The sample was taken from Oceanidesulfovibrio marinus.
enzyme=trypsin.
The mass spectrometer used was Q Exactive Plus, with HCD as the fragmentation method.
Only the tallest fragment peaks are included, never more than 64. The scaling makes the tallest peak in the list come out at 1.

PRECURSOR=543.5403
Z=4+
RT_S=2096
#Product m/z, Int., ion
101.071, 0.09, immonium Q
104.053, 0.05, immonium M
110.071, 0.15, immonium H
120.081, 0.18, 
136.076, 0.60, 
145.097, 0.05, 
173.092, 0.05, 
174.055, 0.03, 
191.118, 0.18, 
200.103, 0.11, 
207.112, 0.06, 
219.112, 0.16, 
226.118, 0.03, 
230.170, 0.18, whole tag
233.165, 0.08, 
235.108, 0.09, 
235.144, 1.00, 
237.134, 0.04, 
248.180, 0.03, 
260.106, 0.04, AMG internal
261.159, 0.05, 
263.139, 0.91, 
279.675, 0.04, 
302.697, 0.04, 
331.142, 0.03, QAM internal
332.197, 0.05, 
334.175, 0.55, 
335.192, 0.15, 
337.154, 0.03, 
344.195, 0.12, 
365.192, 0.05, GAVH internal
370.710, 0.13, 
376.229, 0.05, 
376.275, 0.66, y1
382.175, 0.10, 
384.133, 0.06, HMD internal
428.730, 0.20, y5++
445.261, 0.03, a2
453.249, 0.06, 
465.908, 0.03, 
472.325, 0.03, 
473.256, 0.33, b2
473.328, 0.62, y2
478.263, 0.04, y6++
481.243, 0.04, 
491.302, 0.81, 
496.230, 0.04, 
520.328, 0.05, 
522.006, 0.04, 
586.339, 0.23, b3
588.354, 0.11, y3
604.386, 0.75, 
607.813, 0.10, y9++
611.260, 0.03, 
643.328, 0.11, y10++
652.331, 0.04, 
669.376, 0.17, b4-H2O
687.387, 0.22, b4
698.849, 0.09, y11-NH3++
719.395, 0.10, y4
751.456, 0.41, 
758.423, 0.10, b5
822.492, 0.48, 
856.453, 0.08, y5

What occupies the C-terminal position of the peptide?
Residue: lysine (K).

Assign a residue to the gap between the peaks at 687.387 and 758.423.
Difference 71.036, in line with alanine (A) (residue mass 71.037).

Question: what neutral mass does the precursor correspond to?
By the relation M = (m/z − 1.00728) × 4, M is 2170.132 Da.

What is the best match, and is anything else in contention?
(tmt)-NEITAQAMGAVHMDPK(tmt) (prob. 99%)

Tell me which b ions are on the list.
b2, b3, b4 and b5.

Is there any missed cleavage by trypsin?
The peptide contains none.

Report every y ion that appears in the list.
y1, y2, y3, y4, y5, y6, y9 and y10.

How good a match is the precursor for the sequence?
Against the calculated m/z of 543.5393, the error is +1.9 ppm.